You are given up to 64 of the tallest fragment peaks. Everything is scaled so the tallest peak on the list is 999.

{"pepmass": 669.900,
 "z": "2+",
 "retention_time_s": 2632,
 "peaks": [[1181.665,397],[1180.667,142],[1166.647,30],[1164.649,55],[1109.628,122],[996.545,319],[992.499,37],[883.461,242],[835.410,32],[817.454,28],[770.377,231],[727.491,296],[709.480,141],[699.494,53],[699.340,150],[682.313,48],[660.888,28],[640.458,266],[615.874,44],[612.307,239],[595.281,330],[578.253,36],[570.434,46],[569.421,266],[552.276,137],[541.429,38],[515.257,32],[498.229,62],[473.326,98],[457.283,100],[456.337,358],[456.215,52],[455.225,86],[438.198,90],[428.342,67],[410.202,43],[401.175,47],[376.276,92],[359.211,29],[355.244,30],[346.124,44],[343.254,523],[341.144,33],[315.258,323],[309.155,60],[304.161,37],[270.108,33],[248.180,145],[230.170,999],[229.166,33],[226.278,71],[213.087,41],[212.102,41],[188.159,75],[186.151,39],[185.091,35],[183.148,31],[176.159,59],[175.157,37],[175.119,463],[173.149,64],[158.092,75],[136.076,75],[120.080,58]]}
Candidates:
1) [TMT6plex]-LLLASPPNER: secure, 99%
Formula: C57[13C]4H104N15[15N]O17
Theoretical neutral mass: 1337.7870 Da
Intensity explained: 71%
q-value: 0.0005
Protein: Rho GTPase-activating protein 29 (ARHGAP29, Q52LW3)
Precursor neutral mass: 1337.785 Da
Order taken from the database: P7-N8
Peak assignments: 158.092 y1-NH3, 175.119 y1, 185.091 int(SP), 212.102 int(PN), 230.170 whole tag, 304.161 y2, 309.155 int(PPN), 315.258 a1, 341.144 int(PNE), 343.254 b1, 401.175 y3-NH3, 428.342 a2, 438.198 int(PPNE), 456.337 b2, 498.229 y4-NH3, 515.257 y4, 541.429 a3, 569.421 b3, 595.281 y5-NH3, 612.307 y5, 640.458 b4, 660.888 p-H2O^2, 682.313 y6-NH3, 699.340 y6, 699.494 a5, 709.480 b5-H2O, 727.491 b5, 770.377 y7, 883.461 y8, 996.545 y9

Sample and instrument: The sample was taken from Homo sapiens. Recorded for this sample: strain: SaOS-2; material: osteosarcoma cells; tmt mix: MST4 overexpression and empty vector control, three replicates each. Protease used: trypsin. Recorded with HCD fragmentation (instrument: Orbitrap Fusion).